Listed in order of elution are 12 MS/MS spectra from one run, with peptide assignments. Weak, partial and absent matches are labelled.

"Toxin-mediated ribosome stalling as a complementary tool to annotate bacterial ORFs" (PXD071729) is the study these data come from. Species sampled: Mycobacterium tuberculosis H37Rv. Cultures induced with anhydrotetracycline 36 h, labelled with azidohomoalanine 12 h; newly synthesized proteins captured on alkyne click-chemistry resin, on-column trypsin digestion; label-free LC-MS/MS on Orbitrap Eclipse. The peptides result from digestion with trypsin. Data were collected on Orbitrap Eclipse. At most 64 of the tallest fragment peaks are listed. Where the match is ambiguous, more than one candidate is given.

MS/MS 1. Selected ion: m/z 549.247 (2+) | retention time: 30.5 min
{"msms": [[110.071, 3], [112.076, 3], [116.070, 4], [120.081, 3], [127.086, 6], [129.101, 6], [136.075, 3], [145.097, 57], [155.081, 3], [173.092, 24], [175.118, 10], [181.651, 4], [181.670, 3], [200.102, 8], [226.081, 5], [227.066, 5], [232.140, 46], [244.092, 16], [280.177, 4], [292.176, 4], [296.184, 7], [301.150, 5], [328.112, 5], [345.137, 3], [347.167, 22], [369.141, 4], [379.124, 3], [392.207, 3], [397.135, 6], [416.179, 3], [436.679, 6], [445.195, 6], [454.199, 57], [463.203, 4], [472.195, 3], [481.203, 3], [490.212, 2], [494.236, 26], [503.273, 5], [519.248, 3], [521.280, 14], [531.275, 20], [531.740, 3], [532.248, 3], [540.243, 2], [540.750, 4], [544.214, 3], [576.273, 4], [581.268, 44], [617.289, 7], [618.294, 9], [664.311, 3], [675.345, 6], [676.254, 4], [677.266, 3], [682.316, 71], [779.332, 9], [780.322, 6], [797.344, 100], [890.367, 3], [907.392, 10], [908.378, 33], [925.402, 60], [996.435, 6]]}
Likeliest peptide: TAQDTSFDGR (prob. 0.99)
Explained intensity: 77%; Residues whose order the peaks leave open: none
Peak assignments:
  797.344 y7
  682.316 y6
  925.402 y8
  145.097 a2
  454.199 y8-H2O^2+
  232.140 y2
  581.268 y5
  908.378 y8-NH3
  494.236 y4
  173.092 b2
  347.167 y3
  244.092 internal QD
  907.392 y8-H2O
  175.118 y1
  779.332 y7-H2O
  200.102 internal AQ
  780.322 y7-NH3
  996.435 y9
  301.150 b3
  463.203 y8^2+
  664.311 y6-H2O
  120.081 imm(F)
  416.179 b4
  155.081 b2-H2O
  540.243 precursor-H2O^2+
  490.212 y9-NH3^2+

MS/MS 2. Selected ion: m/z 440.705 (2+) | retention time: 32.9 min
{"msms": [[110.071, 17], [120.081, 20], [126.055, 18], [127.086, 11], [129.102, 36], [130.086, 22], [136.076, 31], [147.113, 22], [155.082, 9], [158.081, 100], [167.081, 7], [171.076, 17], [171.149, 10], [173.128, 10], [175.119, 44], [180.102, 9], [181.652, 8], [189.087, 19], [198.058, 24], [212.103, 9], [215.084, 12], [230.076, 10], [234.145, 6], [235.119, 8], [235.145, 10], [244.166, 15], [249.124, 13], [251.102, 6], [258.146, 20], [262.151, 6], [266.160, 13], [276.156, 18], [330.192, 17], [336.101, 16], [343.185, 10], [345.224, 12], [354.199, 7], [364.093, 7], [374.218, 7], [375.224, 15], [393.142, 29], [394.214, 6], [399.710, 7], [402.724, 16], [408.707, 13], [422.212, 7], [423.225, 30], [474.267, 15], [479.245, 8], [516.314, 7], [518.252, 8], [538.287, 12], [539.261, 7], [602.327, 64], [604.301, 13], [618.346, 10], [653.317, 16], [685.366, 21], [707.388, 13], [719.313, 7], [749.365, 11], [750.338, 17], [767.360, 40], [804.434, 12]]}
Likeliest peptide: MM(ox)GAEGLR (prob. 0.80); else M(ox)MGAEGLR (prob. 0.20)
Same sequence; the site is what is uncertain.
Peak assignments (best match):
  602.327 y6
  175.119 y1
  685.366 y7-CH4SO
  336.101 b3
  474.267 y4
  408.707 precursor-CH4SO^2+
  345.224 y3
  215.084 b2-CH4SO
  749.365 y7

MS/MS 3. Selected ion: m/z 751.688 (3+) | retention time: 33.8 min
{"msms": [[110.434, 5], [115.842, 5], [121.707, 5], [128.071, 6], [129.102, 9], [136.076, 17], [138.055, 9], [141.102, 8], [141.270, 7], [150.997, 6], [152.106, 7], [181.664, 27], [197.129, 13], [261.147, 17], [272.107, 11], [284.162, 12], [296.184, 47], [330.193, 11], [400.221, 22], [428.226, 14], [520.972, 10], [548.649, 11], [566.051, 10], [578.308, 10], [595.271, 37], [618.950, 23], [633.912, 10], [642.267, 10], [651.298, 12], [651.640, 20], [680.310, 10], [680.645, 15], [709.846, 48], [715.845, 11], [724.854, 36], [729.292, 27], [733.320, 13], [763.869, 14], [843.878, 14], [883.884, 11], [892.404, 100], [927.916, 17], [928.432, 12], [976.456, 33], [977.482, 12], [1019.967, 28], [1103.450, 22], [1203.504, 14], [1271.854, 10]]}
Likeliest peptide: LTSPAPC(cam)TNC(cam)HGSGARPGTSPK (prob. 0.90)
Explained intensity: 33%; Residues whose order the peaks leave open: L1-T2, T8-K22
Peak assignments:
  892.404 y17^2+
  976.456 y19^2+
  1019.967 y20^2+
  927.916 y18^2+
  680.645 y20^3+ M+1
  763.869 y15^2+
  843.878 y16^2+
  197.129 b2-H2O
  651.298 y19^3+
  284.162 b3-H2O
  883.884 y17-NH3^2+
  680.310 y20^3+
  129.102 y1-H2O

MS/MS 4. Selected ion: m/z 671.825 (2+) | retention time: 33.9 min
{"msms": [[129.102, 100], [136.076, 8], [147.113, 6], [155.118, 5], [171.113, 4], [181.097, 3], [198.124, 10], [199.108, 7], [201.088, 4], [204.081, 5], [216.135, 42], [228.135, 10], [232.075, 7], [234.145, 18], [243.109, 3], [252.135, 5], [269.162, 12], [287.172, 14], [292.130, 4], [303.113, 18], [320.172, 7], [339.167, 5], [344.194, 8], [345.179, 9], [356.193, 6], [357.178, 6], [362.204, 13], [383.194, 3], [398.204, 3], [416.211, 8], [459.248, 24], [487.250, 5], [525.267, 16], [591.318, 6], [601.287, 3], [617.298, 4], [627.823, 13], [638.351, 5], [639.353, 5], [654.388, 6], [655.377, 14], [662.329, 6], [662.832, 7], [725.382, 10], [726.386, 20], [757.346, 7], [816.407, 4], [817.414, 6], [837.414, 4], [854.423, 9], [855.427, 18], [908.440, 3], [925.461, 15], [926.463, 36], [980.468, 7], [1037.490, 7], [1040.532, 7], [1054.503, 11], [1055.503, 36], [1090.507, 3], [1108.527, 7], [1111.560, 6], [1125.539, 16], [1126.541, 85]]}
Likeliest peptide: C(cam)AAIAVSEHGAEK (prob. 0.90)
Explained intensity: 20%; Residues whose order the peaks leave open: C1-A2, I4-V6, S7-E12
Peak assignments:
  129.102 y1-H2O
  303.113 b3
  1040.532 y10
  757.346 y7
  232.075 b2
  1111.560 y11
  147.113 y1
  204.081 a2
Apparently also in the isolation window: SKAEAESLYQSK, 2+, precursor 670.84. Ions: b2 216.135, y2 234.145, b3 287.172, y3 362.204, b4 416.211, b5 487.250, y4 525.267, y5 638.351, y6 725.382, b8 816.407, y7 854.423, y8 925.461, y9 1054.503, y10 1125.539

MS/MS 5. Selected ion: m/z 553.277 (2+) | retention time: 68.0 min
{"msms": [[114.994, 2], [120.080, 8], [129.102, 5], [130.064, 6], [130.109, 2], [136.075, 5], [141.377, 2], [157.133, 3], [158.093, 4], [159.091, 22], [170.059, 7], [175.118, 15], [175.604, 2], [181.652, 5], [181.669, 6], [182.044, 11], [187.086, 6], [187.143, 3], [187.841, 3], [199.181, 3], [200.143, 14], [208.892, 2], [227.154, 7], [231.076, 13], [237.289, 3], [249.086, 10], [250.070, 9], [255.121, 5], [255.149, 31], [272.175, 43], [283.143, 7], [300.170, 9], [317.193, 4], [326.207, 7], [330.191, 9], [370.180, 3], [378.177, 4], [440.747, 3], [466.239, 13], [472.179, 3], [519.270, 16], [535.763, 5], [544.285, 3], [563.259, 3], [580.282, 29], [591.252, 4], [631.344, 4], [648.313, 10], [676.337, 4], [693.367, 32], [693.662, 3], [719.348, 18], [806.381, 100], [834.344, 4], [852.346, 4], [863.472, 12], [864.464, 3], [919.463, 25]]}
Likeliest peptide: WLSAEAMAAR (prob. 0.99)
Explained intensity: 44%; Residues whose order the peaks leave open: A6-M7
Peak assignments:
  806.381 y8
  272.175 a2
  919.463 y9
  159.091 imm(W)
  719.348 y7
  519.270 y5
  175.118 y1
  648.313 y6
  300.170 b2
  317.193 y3
  158.093 y1-NH3

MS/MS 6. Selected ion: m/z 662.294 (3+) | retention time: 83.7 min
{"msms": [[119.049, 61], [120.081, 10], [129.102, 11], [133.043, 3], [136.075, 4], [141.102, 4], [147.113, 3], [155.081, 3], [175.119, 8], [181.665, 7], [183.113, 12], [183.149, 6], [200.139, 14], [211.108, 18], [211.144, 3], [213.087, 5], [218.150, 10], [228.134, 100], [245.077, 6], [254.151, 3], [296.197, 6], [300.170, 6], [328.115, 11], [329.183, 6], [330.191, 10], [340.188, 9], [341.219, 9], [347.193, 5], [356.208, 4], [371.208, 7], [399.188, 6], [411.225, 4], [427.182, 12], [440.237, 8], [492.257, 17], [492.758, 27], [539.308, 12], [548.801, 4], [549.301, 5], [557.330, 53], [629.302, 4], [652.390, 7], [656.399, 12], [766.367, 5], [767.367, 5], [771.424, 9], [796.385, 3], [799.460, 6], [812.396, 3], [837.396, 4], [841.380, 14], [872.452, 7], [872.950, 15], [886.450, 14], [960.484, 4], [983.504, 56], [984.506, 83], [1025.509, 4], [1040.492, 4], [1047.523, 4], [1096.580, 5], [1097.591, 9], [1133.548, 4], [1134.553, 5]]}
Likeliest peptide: QADEFTC(cam)SSC(cam)FLVQHR (prob. 0.90)
Explained intensity: 8%; Residues whose order the peaks leave open: Q1-C7, S8-C10, Q14-H15
Peak assignments:
  539.308 y4
  120.081 imm(F)
  440.237 y3
  175.119 y1
  652.390 y5
  799.460 y6
  1134.553 y9 M+1
  1133.548 y9
  133.043 imm(C(cam))
Apparently also in the isolation window: LNLPDDVPIEAK, 2+, precursor 662.36. Ions: y1 147.113, y2 218.150, b2 228.134, b3 341.219, y3 347.193, y5 557.330, y6 656.399, y7 771.424, y8 886.450, y9 983.504

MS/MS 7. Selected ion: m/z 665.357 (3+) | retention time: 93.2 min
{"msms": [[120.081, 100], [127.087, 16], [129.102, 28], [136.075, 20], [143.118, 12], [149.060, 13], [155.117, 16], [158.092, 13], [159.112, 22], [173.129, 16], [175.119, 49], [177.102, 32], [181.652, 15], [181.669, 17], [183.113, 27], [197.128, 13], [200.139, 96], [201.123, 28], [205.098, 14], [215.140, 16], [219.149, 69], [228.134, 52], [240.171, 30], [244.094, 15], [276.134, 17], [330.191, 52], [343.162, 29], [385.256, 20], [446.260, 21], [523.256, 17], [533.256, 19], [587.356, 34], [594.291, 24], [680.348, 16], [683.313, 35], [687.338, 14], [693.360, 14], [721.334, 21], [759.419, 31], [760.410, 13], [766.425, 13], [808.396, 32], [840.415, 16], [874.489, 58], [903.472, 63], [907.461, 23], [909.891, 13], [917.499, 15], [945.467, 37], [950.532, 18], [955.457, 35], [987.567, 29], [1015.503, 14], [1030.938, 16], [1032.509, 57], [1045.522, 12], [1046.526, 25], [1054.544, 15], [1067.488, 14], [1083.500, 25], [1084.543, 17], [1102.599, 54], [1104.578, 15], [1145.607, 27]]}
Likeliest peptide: LDTVHTVIAVGEGDTTPLR (prob. 0.90)
Explained intensity: 11%; Residues whose order the peaks leave open: L1-A9, G11-D14, P17-L18
Peak assignments:
  175.119 y1
  945.467 y9
  587.356 y5
  201.123 a2
  385.256 y3
  950.532 b9
  158.092 y1-NH3

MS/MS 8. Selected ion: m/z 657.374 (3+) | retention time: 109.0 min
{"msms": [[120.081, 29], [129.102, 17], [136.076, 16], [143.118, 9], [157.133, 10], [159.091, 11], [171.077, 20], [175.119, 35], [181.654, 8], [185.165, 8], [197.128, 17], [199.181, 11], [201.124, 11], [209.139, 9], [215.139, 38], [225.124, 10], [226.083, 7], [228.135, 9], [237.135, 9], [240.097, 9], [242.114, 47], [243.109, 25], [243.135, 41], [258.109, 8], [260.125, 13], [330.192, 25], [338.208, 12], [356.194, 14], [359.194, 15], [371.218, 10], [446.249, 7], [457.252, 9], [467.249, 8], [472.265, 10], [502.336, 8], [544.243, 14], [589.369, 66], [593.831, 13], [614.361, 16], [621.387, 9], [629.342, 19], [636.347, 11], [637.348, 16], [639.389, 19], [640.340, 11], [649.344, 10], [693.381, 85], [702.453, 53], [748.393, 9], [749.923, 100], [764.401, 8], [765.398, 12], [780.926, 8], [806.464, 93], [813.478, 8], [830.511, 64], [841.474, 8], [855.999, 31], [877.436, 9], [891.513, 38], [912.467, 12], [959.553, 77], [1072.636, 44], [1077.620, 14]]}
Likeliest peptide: STAVLLAQSGLALALDRDR (prob. 0.90)
Explained intensity: 36%; Residues whose order the peaks leave open: S1-T2, A7-Q8, S9-D16, R17-D18
Peak assignments:
  749.923 y14^2+
  806.464 y15^2+
  693.381 y13^2+
  242.114 b3-H2O
  891.513 y17^2+
  175.119 y1
  855.999 y16^2+
  171.077 b2-H2O
  359.194 b4
  260.125 b3
  593.831 y11^2+
  649.344 y12-NH3^2+
  446.249 y3
Apparently also in the isolation window: ELLEQISTLIR, 2+, precursor 657.89. Ions: b2 243.135, y4 502.336, y5 589.369, y6 702.453, y7 830.511, y8 959.553, y9 1072.636

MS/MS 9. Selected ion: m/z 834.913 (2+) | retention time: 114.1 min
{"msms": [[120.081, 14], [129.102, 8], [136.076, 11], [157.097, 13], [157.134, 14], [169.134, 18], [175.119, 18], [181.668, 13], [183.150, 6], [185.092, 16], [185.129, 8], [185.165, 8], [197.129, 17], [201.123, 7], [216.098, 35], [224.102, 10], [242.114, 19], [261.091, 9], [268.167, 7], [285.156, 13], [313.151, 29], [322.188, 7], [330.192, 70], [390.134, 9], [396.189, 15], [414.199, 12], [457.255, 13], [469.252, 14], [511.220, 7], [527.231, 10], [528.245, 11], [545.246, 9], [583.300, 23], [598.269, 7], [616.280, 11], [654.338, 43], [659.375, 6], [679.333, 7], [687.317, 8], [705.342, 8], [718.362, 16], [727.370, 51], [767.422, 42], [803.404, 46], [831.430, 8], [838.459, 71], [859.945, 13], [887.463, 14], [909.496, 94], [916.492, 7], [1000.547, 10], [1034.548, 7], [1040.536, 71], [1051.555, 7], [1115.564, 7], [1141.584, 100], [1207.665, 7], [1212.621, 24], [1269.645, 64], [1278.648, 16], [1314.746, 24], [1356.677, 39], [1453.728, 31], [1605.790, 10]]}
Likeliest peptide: TNPSGATMAALANFFR (prob. 0.99)
Explained intensity: 67%; Residues whose order the peaks leave open: T1-N2
Peak assignments:
  1141.584 y10
  909.496 y8
  838.459 y7
  1040.536 y9
  1269.645 y12
  727.370 y14^2+
  654.338 y5
  767.422 y6
  1356.677 y13
  216.098 b2
  1453.728 y14
  313.151 b3
  1212.621 y11
  583.300 y4
  242.114 internal PSG
  175.119 y1
  718.362 y14-H2O^2+
  185.092 internal PS
  120.081 imm(F)
  469.252 y3
  157.134 internal AL-CO
  157.097 internal PS-CO
  285.156 a3
  414.199 internal PSGAT
  528.245 b6
  224.102 internal PSG-H2O
  185.129 internal AL
  322.188 y2
  511.220 b6-NH3

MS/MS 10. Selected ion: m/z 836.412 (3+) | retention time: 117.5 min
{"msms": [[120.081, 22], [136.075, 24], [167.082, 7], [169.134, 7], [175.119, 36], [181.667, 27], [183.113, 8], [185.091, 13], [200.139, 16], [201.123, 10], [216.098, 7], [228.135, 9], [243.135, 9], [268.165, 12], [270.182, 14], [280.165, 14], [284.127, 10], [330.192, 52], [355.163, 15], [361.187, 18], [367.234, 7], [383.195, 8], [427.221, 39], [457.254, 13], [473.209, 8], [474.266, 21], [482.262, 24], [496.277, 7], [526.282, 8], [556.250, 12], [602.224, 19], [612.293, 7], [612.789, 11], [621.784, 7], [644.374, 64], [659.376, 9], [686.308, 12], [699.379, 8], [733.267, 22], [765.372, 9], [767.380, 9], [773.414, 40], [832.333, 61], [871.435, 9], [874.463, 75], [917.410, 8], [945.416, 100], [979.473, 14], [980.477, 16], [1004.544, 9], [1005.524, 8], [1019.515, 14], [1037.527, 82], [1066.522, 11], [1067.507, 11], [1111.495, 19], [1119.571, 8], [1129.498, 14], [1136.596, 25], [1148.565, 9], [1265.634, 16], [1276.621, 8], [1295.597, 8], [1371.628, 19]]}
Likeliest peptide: DYAHDMVLPSLEVYTEGLLADR (prob. 0.99)
Explained intensity: 65%; Residues whose order the peaks leave open: D1-D5, P9-S10, G17-L18, A20-D21
Peak assignments:
  945.416 b8
  1037.527 y9
  874.463 y8
  644.374 y6
  832.333 b7
  773.414 y7
  427.221 internal PSLE
  175.119 y1
  1136.596 y10
  136.075 imm(Y)
  733.267 b6
  474.266 y4
  1371.628 b12
  602.224 b5
  1111.495 b10-H2O
  361.187 y3
  1265.634 y11
  1019.515 y9-H2O
  1129.498 b10
  185.091 internal PS
  556.250 b10-H2O^2+
  686.308 b12^2+
  612.789 b11-H2O^2+
  201.123 internal SL
  243.135 internal LE
  1119.571 y10-NH3
  183.113 internal SL-H2O
  473.209 b8^2+
  167.082 internal PS-H2O

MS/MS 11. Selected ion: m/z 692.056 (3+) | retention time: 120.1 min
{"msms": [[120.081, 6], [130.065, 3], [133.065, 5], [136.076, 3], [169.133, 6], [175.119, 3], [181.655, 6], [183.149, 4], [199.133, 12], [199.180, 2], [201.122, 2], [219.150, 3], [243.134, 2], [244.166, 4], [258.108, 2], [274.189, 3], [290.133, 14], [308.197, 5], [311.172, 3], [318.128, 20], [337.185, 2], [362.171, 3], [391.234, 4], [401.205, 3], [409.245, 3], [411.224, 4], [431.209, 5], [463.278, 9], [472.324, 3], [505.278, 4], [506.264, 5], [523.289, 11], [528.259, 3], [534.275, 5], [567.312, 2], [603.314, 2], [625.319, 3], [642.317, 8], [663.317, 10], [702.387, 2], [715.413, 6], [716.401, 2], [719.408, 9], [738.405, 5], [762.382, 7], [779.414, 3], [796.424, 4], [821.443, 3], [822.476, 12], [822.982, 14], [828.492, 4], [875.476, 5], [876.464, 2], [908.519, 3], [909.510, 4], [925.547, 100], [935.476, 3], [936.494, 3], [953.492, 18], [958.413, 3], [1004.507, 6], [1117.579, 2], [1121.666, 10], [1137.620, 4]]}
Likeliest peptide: MWLPPLTNPVPLNELIAR (prob. 0.99)
Explained intensity: 61%; Residues whose order the peaks leave open: M1-W2, T7-N8, P9-V10, N13-E14, L15-A17
Peak assignments:
  925.547 y8
  318.128 b2
  953.492 b8
  822.982 y15^2+ M+1
  290.133 a2
  822.476 y15^2+
  523.289 internal PPLTN
  1121.666 y10
  463.278 y8^2+
  715.413 y6
  431.209 b3
  308.197 internal LPP
  738.405 b6
  828.492 y7
  625.319 b5
  935.476 b8-H2O
  175.119 y1
  409.245 internal PPLT
  908.519 y8-NH3
  311.172 internal NPV
  528.259 b4
  821.443 b7-H2O
  472.324 y4
  243.134 internal EL
  567.312 internal PLNEL

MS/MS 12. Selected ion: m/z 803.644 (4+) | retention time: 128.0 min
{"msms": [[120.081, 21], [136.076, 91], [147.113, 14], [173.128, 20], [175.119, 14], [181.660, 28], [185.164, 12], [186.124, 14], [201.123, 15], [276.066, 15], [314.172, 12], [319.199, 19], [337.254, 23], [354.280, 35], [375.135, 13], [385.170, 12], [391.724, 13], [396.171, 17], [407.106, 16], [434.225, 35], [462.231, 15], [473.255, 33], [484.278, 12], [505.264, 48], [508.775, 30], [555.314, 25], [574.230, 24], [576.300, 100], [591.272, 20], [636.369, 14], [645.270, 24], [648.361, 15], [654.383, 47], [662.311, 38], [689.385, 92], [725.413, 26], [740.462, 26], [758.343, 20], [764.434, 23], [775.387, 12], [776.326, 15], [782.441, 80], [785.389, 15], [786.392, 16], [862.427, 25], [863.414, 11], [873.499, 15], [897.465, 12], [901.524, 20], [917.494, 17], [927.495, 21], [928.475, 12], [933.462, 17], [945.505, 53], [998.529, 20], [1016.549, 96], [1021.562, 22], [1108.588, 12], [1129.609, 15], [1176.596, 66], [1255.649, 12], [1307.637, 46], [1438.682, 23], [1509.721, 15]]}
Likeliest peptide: TPTIAAVAGYALGGGC(cam)ELAMMC(cam)DVLIAADTAK (prob. 0.98)
Explained intensity: 60%; Residues whose order the peaks leave open: T1-A5, L12-L18, C22-L25, T30-A31
Peak assignments:
  576.300 y6
  1016.549 b11
  689.385 y7
  136.076 imm(Y)
  782.441 b9
  1176.596 y11
  945.505 b10
  505.264 y5
  654.383 b7
  1307.637 y12
  434.225 y4
  725.413 b8
  555.314 b6
  764.434 b9-H2O
  1438.682 y13
  927.495 b10-H2O
  998.529 b11-H2O
  319.199 y3
  407.106 internal MC(cam)D
  201.123 y2-NH3
  276.066 internal C(cam)D
  1509.721 y14
  636.369 b7-H2O
  147.113 y1
  375.135 internal C(cam)DV
  484.278 b5
  314.172 internal ELA